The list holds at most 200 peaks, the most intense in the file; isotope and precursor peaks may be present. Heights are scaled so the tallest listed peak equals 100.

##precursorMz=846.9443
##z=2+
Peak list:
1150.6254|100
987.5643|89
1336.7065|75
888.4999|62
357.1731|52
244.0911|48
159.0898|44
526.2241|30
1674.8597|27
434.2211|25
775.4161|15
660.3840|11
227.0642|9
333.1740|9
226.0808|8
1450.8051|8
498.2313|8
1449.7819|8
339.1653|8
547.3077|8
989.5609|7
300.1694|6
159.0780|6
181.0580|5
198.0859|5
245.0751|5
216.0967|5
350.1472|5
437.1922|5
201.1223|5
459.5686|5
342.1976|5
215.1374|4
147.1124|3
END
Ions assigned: {"147.11": "y1", "159.09": "immonium W", "215.14": "int. LT", "216.10": "a2", "226.08": "b2-H2O", "227.06": "b2-NH3", "244.09": "b2", "300.17": "int. IW", "333.17": "y3", "339.17": "b3-H2O", "342.20": "int. IDL", "350.15": "int. WY", "357.17": "b3", "434.22": "y4", "526.22": "b4-NH3", "547.31": "y5", "660.38": "y6", "775.42": "y7", "888.50": "y8", "987.56": "y9", "1150.63": "y10", "1336.71": "y11", "1449.78": "y12"}
Best candidate: QDIWYVIDLLTGEK (secure)
Calculated mass: 1691.8770 Da
Mass error: -1.8 ppm
Bonds covered: 11 of 13
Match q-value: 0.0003
Species: Homo sapiens
Measured neutral mass: 1691.874 Da

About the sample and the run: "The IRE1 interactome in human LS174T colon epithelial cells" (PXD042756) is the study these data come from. Derived from Homo sapiens. Doxycycline-induced IRE1-FLAG pulldown with anti-FLAG on streptavidin beads, on-bead trypsin digestion, Q Exactive Orbitrap LC-MS, label-free quantification. Sample conditions: strain: LS174T; material: colon epithelial cell line. The proteins underwent trypsin digestion. Measurements were performed with Q Exactive as the instrument. Fragments with a clear isotope pattern were recalculated as singly charged ions.